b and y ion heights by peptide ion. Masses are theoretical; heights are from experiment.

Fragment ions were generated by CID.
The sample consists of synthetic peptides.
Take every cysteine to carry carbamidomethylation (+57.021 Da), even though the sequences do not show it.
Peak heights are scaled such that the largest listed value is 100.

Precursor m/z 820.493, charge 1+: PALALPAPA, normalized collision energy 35
258.145	2	y3+
282.181	11	b3+
353.218	34	b4+
355.198	57	y4+
466.302	100	b5+
468.282	19	y5+
563.355	19	b6+
634.392	86	b7+
731.445	16	b8+

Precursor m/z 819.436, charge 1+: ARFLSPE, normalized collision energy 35
245.113	13	y2+
332.145	26	y3+
375.214	8	b3+
445.229	11	y4+
488.298	45	b4+
575.330	100	b5+
672.383	91	b6+
748.399	12	y6+

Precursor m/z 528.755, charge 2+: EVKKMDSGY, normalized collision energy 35
182.081	21	y1+
229.118	4	b2+
239.103	11	y2+
243.158	1	b4++
308.678	2	b5++
326.135	21	y3+
357.213	4	b3+
409.707	13	b7++
414.700	25	y7++
438.218	30	b8++
441.162	6	y4+
464.234	100	y8++
485.308	5	b4+
572.202	8	y5+
616.349	5	b5+
700.297	24	y6+
731.376	14	b6+
818.408	2	b7+
828.392	26	y7+
875.429	6	b8+

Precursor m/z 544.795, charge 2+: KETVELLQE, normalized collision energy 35
258.145	50	b2+
276.119	51	y2+
294.155	2	b5++
350.697	4	b6++
359.193	6	b3+
389.203	61	y3+
407.239	38	b7++
458.261	36	b4+
471.269	41	b8++
502.287	41	y4+
587.304	43	b5+
631.330	27	y5+
700.388	62	b6+
730.398	6	y6+
813.472	100	b7+
831.446	4	y7+
941.530	82	b8+
960.488	2	y8+